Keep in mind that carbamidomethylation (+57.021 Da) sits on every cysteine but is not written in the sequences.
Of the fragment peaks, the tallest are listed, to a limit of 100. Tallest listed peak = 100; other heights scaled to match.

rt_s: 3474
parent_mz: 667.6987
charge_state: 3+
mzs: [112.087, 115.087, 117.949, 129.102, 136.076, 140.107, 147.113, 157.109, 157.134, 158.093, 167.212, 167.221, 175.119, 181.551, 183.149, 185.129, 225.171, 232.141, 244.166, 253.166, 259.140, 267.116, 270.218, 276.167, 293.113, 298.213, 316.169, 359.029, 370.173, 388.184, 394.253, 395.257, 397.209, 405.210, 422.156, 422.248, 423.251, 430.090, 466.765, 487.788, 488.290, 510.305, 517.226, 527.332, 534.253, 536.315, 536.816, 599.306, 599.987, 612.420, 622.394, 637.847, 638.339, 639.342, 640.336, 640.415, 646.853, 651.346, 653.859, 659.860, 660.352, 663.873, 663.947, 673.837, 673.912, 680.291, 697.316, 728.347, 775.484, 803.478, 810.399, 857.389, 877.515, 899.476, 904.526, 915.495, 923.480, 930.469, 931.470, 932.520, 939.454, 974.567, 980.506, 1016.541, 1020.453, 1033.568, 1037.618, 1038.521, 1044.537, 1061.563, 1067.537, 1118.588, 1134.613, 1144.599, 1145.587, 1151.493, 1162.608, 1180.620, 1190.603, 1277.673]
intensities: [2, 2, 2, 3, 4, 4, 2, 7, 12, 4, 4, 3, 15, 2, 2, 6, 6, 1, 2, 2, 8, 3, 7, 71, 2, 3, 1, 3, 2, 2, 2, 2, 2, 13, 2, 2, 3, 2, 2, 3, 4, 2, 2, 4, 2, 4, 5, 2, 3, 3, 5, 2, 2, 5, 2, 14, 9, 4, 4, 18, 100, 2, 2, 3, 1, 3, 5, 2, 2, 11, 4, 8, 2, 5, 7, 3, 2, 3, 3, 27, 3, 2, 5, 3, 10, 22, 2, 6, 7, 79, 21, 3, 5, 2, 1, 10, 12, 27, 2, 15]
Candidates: no confident match

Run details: Species in the dataset: Escherichia coli and Homo sapiens. For digestion, trypsin was used. MS instrument: Orbitrap Eclipse | fragmentation: HCD.